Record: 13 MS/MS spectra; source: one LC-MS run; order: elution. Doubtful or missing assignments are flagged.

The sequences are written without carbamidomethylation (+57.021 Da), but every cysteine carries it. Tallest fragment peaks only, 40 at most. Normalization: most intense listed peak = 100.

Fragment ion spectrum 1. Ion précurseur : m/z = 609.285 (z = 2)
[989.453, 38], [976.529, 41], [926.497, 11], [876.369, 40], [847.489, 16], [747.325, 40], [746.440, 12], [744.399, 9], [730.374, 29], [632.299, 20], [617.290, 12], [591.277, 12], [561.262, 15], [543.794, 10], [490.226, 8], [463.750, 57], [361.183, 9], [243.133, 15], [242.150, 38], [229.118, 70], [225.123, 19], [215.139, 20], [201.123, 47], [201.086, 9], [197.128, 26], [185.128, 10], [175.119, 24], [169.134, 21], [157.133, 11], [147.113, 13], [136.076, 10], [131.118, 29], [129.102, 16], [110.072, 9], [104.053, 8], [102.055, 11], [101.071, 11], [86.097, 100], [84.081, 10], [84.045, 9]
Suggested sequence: unknown

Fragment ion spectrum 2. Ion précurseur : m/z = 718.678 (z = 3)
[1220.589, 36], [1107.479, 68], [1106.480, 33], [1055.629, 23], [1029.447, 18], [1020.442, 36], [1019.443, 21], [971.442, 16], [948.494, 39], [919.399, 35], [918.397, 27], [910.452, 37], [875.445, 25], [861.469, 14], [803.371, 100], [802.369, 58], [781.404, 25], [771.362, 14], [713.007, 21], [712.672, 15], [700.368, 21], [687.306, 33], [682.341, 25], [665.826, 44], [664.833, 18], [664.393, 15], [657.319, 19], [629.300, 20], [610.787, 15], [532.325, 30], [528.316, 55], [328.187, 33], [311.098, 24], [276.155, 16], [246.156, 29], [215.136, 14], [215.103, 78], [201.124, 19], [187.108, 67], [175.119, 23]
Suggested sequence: unassigned

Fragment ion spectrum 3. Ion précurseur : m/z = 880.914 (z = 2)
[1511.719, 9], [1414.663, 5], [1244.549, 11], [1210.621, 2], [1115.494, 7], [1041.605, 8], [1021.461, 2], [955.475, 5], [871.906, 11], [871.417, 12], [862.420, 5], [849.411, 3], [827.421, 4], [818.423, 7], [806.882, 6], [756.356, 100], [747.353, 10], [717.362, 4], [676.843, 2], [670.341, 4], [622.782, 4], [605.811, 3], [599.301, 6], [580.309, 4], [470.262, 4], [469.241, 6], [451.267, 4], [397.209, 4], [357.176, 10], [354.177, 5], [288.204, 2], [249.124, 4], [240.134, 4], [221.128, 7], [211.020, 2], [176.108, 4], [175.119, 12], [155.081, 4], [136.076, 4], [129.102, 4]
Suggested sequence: FTPGIECHTHEYIR with an M+1 precursor
Certainty: near certain, 99%
Peak identities:
[1511.719, 9] y12, [1414.663, 5] y11, [1244.549, 11] y9, [1210.621, 2] none, [1115.494, 7] none, [1041.605, 8] none, [1021.461, 2] none, [955.475, 5] y7, [871.906, 11] precursor-17(2+), [871.417, 12] precursor-18(2+), [862.420, 5] none, [849.411, 3] none, [827.421, 4] none, [818.423, 7] y6, [806.882, 6] y13(2+), [756.356, 100] y12(2+), [747.353, 10] y12-18(2+), [717.362, 4] y5, [676.843, 2] none, [670.341, 4] none, [622.782, 4] y9(2+), [605.811, 3] none, [599.301, 6] none, [580.309, 4] y4, [470.262, 4] none, [469.241, 6] y7-18(2+), [451.267, 4] y3, [397.209, 4] int PGIE, [357.176, 10] none, [354.177, 5] none, [288.204, 2] y2, [249.124, 4] b2, [240.134, 4] none, [221.128, 7] a2, [211.020, 2] none, [176.108, 4] none, [175.119, 12] y1, [155.081, 4] int PG, [136.076, 4] Imm-Y, [129.102, 4] none

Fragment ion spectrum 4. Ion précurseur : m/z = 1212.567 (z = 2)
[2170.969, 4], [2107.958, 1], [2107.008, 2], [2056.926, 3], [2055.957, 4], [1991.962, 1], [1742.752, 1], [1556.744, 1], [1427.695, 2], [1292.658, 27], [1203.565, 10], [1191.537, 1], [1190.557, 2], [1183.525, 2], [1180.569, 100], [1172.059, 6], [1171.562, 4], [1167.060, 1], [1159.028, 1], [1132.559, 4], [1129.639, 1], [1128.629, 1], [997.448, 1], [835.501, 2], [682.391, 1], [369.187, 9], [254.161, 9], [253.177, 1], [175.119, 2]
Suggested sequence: none found

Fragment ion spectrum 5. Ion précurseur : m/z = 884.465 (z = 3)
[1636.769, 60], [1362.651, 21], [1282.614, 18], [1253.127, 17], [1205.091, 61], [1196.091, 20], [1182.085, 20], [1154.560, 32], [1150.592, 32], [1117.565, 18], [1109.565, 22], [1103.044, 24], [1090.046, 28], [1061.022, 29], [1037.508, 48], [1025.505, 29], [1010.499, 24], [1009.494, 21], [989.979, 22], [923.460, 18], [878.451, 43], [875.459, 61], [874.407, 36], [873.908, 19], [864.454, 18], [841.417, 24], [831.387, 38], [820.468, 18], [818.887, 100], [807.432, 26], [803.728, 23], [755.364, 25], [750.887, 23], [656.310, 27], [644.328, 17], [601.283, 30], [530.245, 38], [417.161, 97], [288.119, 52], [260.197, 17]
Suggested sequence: KITEGVVKDEYTHLNYGQEWLK with an M+1 precursor
Certainty: very likely, 90%
Peak identities:
[1636.769, 60] none, [1362.651, 21] none, [1282.614, 18] none, [1253.127, 17] y21-17(2+), [1205.091, 61] y20(2+), [1196.091, 20] b20(2+), [1182.085, 20] none, [1154.560, 32] y19(2+), [1150.592, 32] y9, [1117.565, 18] none, [1109.565, 22] none, [1103.044, 24] b19(2+), [1090.046, 28] y18(2+), [1061.022, 29] none, [1037.508, 48] y8, [1025.505, 29] none, [1010.499, 24] none, [1009.494, 21] none, [989.979, 22] none, [923.460, 18] y7, [878.451, 43] precursor-17(3+), [875.459, 61] none, [874.407, 36] none, [873.908, 19] none, [864.454, 18] b15(2+), [841.417, 24] none, [831.387, 38] none, [820.468, 18] none, [818.887, 100] none, [807.432, 26] b14(2+), [803.728, 23] y20(3+), [755.364, 25] none, [750.887, 23] b13(2+), [656.310, 27] none, [644.328, 17] y10(2+), [601.283, 30] none, [530.245, 38] none, [417.161, 97] none, [288.119, 52] int TEG, [260.197, 17] y2

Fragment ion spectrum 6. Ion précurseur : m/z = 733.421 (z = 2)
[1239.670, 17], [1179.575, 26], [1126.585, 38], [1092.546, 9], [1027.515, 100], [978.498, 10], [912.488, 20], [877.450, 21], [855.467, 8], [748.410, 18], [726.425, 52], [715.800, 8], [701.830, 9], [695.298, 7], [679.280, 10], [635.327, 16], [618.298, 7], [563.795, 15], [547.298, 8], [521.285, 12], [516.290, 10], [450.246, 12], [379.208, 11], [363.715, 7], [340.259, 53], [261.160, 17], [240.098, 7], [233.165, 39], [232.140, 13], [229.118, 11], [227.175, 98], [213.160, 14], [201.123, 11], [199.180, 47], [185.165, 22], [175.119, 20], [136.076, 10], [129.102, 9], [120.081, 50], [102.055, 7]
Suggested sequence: no peptide assigned

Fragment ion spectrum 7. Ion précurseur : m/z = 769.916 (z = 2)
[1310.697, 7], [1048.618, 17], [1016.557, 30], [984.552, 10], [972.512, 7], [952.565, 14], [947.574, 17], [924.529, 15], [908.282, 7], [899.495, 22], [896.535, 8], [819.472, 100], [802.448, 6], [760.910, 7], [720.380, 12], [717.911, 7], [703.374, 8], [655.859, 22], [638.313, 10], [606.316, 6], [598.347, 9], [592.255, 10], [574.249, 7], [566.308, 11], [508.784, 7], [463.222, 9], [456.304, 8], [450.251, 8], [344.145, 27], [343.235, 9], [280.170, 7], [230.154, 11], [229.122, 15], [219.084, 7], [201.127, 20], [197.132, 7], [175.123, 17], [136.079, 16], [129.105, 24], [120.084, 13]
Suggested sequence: VEDFTKPLSLSFR
Certainty: near certain, 99%
Peak identities:
[1310.697, 7] y11, [1048.618, 17] y9, [1016.557, 30] none, [984.552, 10] none, [972.512, 7] none, [952.565, 14] none, [947.574, 17] y8, [924.529, 15] none, [908.282, 7] none, [899.495, 22] none, [896.535, 8] none, [819.472, 100] y7, [802.448, 6] y7-17, [760.910, 7] precursor-18(2+), [720.380, 12] y12(2+), [717.911, 7] none, [703.374, 8] none, [655.859, 22] y11(2+), [638.313, 10] none, [606.316, 6] none, [598.347, 9] y10(2+), [592.255, 10] b5, [574.249, 7] b5-18, [566.308, 11] none, [508.784, 7] none, [463.222, 9] none, [456.304, 8] none, [450.251, 8] none, [344.145, 27] b3, [343.235, 9] none, [280.170, 7] none, [230.154, 11] none, [229.122, 15] b2, [219.084, 7] none, [201.127, 20] a2, [197.132, 7] none, [175.123, 17] none, [136.079, 16] none, [129.105, 24] none, [120.084, 13] none

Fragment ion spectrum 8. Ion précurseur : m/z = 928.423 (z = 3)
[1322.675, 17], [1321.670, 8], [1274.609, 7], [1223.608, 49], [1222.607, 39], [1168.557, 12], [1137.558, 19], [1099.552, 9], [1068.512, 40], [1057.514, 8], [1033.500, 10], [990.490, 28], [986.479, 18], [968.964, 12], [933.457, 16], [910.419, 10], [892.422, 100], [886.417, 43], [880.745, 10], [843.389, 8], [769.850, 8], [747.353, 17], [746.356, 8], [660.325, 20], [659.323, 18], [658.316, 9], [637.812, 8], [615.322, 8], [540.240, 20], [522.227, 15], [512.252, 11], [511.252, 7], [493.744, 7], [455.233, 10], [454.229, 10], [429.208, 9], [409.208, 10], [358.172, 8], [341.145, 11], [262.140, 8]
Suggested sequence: QAM[Oxidation]AEAQARGEN[Deamidated]FSHFGPEANIFDK with an M+1 precursor
Certainty: toss-up, 60%
Also possible: QAM[Oxidation]AEAQ[Deamidated]ARGENFSHFGPEANIFDK with an M+1 precursor [long shot, 20%]; Q[Deamidated]AM[Oxidation]AEAQARGENFSHFGPEANIFDK with an M+1 precursor [long shot, 5%]
Peak identities under the best match:
[1322.675, 17] none, [1321.670, 8] none, [1274.609, 7] y11, [1223.608, 49] none, [1222.607, 39] none, [1168.557, 12] none, [1137.558, 19] y10, [1099.552, 9] none, [1068.512, 40] none, [1057.514, 8] none, [1033.500, 10] none, [990.490, 28] y9, [986.479, 18] none, [968.964, 12] none, [933.457, 16] none, [910.419, 10] none, [892.422, 100] none, [886.417, 43] none, [880.745, 10] none, [843.389, 8] none, [769.850, 8] none, [747.353, 17] none, [746.356, 8] y13-17(2+), [660.325, 20] none, [659.323, 18] none, [658.316, 9] none, [637.812, 8] y11(2+), [615.322, 8] none, [540.240, 20] none, [522.227, 15] none, [512.252, 11] none, [511.252, 7] none, [493.744, 7] none, [455.233, 10] none, [454.229, 10] none, [429.208, 9] none, [409.208, 10] y3, [358.172, 8] none, [341.145, 11] none, [262.140, 8] y2

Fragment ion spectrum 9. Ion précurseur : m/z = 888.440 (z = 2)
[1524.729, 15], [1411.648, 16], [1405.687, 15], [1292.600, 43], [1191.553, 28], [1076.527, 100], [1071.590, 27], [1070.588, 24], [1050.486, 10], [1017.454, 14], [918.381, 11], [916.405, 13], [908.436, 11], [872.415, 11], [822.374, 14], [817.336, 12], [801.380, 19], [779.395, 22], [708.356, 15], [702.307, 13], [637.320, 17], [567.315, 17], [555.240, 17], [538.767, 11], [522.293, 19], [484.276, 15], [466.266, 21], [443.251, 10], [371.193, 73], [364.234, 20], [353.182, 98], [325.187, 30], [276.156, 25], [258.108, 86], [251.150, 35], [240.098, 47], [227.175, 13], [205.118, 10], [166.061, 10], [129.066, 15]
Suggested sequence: IHLFDVDLPDGNTYR with an M+1 precursor
Certainty: likely, 65%
Peak identities:
[1524.729, 15] y13, [1411.648, 16] y12, [1405.687, 15] none, [1292.600, 43] none, [1191.553, 28] none, [1076.527, 100] none, [1071.590, 27] none, [1070.588, 24] none, [1050.486, 10] y9, [1017.454, 14] none, [918.381, 11] none, [916.405, 13] none, [908.436, 11] none, [872.415, 11] none, [822.374, 14] y7, [817.336, 12] none, [801.380, 19] none, [779.395, 22] none, [708.356, 15] none, [702.307, 13] none, [637.320, 17] none, [567.315, 17] none, [555.240, 17] none, [538.767, 11] none, [522.293, 19] none, [484.276, 15] none, [466.266, 21] none, [443.251, 10] none, [371.193, 73] none, [364.234, 20] b3, [353.182, 98] none, [325.187, 30] none, [276.156, 25] none, [258.108, 86] none, [251.150, 35] b2, [240.098, 47] none, [227.175, 13] none, [205.118, 10] none, [166.061, 10] none, [129.066, 15] none

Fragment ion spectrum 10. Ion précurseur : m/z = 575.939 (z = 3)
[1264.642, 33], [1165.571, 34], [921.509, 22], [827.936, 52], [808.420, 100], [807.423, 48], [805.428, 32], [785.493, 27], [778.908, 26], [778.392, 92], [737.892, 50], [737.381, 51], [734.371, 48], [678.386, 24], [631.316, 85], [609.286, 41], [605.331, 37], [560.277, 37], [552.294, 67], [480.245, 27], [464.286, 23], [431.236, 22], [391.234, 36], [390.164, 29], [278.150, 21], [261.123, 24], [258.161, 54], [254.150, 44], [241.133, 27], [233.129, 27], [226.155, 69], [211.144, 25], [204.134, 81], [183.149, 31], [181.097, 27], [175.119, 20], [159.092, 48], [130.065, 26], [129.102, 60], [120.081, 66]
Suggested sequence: no peptide assigned

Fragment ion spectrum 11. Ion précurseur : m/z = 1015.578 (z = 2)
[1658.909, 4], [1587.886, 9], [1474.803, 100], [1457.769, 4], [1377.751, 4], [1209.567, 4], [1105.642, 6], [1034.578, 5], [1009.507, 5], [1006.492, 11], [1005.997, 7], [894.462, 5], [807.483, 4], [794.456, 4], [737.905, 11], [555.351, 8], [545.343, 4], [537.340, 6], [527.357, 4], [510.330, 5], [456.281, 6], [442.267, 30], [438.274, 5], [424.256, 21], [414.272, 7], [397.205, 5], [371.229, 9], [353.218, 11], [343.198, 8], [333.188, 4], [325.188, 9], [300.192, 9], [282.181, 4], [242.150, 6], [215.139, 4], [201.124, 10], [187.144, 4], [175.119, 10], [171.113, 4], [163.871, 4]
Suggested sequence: SLVAALPSNAANLYVVLSAR with an M+1 precursor
Certainty: near certain, 99%
Peak identities:
[1658.909, 4] none, [1587.886, 9] y15, [1474.803, 100] y14, [1457.769, 4] y14-17, [1377.751, 4] y13, [1209.567, 4] none, [1105.642, 6] y10, [1034.578, 5] none, [1009.507, 5] none, [1006.492, 11] none, [1005.997, 7] none, [894.462, 5] none, [807.483, 4] none, [794.456, 4] none, [737.905, 11] y14(2+), [555.351, 8] b6, [545.343, 4] y5, [537.340, 6] b6-18, [527.357, 4] a6, [510.330, 5] none, [456.281, 6] none, [442.267, 30] b5, [438.274, 5] none, [424.256, 21] b5-18, [414.272, 7] a5, [397.205, 5] none, [371.229, 9] b4, [353.218, 11] b4-18, [343.198, 8] none, [333.188, 4] y3, [325.188, 9] none, [300.192, 9] b3, [282.181, 4] b3-18, [242.150, 6] int VAA, [215.139, 4] none, [201.124, 10] b2, [187.144, 4] none, [175.119, 10] y1, [171.113, 4] int VA, [163.871, 4] none

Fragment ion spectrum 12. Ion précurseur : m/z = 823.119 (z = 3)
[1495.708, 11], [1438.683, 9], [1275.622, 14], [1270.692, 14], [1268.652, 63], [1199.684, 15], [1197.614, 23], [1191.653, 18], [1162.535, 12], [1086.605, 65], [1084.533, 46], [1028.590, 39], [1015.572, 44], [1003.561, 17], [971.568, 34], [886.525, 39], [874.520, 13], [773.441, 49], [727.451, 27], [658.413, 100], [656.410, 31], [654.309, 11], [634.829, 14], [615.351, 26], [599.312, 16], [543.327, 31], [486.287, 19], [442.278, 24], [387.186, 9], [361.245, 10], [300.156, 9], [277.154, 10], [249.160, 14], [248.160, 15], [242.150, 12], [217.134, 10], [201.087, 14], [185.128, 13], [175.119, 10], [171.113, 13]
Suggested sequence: no peptide assigned

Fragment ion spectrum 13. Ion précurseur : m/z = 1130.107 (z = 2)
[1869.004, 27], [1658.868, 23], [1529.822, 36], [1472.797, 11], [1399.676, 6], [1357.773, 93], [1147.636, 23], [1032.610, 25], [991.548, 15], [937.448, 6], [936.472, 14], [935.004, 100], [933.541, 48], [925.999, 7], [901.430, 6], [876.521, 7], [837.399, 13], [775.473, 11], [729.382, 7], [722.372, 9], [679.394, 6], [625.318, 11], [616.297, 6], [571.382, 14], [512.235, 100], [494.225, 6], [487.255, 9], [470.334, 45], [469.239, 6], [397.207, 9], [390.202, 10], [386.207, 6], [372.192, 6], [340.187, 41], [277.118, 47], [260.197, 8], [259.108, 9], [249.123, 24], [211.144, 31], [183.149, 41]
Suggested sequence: EFLPIEGDPIDVGTGFTPLLK with an M+1 precursor
Certainty: near certain, 99%
Peak identities:
[1869.004, 27] y18, [1658.868, 23] y16, [1529.822, 36] y15, [1472.797, 11] y14, [1399.676, 6] none, [1357.773, 93] y13, [1147.636, 23] y11, [1032.610, 25] y10, [991.548, 15] y19(2+), [937.448, 6] none, [936.472, 14] none, [935.004, 100] y18(2+), [933.541, 48] y9, [925.999, 7] y18-18(2+), [901.430, 6] b8, [876.521, 7] y8, [837.399, 13] none, [775.473, 11] y7, [729.382, 7] b6, [722.372, 9] none, [679.394, 6] y13(2+), [625.318, 11] none, [616.297, 6] none, [571.382, 14] y5, [512.235, 100] int PIEGD, [494.225, 6] none, [487.255, 9] b4, [470.334, 45] y4, [469.239, 6] none, [397.207, 9] int PIEG, [390.202, 10] b3, [386.207, 6] none, [372.192, 6] b3-18, [340.187, 41] int PIE, [277.118, 47] b2, [260.197, 8] y2, [259.108, 9] b2-18, [249.123, 24] a2, [211.144, 31] int LP, [183.149, 41] int LP-28

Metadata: Sample details: organism: Synechococcus; treatment: cyanophage infection. Proteolytic enzyme: trypsin. Mass spectrometer Q Exactive, fragmentation HCD.